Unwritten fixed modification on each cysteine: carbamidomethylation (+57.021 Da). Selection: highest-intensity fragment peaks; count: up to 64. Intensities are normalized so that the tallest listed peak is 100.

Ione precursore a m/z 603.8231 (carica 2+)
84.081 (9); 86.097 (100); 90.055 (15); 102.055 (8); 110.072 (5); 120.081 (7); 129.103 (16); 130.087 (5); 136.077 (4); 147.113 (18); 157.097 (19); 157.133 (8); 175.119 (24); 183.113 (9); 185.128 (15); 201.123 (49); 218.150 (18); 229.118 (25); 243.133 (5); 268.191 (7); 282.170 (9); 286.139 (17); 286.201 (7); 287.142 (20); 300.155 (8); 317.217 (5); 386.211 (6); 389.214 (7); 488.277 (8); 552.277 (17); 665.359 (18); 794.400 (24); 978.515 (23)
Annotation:
imm(L/I)	86.097
a1	102.055
imm(Y)	136.077
internal AL-CO	157.133
y1	175.119
internal AL	185.128
a2	201.123
b2	229.118
internal LE	243.133
b3	300.155
y3	389.214
y4	552.277
y5	665.359
y6	794.400
y8	978.515
Putative peptide: EVALELYVDR
How sure: almost certain
PTMs: none; Molecular formula: C54H87N13O18; Calculated mass: 1205.6292 Da; Matched intensity: 62%; Backbone bonds with an ion: 7 of 9; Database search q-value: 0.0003; Source protein: Aminopeptidase N (pepN, P04825); Location: 208-217; Observed mass: 1205.632 Da; Residues the ladder does not order: E1-V2, V8-D9

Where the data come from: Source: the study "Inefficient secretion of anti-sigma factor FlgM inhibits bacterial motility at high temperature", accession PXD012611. Taxonomy: Escherichia coli. The protease here was trypsin. MS used: Q Exactive.